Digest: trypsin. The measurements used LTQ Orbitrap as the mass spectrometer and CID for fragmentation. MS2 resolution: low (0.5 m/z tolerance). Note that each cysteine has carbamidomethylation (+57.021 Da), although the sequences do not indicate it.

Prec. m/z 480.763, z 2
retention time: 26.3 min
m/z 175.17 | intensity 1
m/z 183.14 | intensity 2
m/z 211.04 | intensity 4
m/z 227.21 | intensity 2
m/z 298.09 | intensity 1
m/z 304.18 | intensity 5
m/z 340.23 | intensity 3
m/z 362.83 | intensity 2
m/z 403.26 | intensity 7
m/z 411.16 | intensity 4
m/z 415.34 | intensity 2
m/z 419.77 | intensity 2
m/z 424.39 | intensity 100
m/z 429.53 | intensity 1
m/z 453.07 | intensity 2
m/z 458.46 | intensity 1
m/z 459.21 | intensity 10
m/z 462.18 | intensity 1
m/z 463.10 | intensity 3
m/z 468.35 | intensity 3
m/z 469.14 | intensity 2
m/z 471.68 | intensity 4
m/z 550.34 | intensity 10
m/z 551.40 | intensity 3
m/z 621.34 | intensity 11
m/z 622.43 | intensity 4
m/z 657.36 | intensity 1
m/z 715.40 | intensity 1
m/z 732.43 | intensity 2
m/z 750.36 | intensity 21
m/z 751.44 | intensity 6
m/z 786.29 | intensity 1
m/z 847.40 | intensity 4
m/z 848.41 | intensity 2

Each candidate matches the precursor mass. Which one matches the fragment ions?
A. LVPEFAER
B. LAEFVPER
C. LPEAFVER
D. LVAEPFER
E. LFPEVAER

C fits best. Matched b and y ions stand at 6 for A, 6 for B, 13 for C, 6 for D and 6 for E.

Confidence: 0.99
Assignments: 175.17 [y1]; 211.04 [b2]; 304.18 [y2]; 340.23 [b3]; 403.26 [y3]; 411.16 [b4]; 424.39 [y7^2]; 471.68 [parent-18^2]; 550.34 [y4]; 551.40 [y4 iso1]; 621.34 [y5]; 622.43 [y5 iso1]; 657.36 [b6]; 750.36 [y6]; 751.44 [y6 iso1]; 847.40 [y7]; 848.41 [y7 iso1]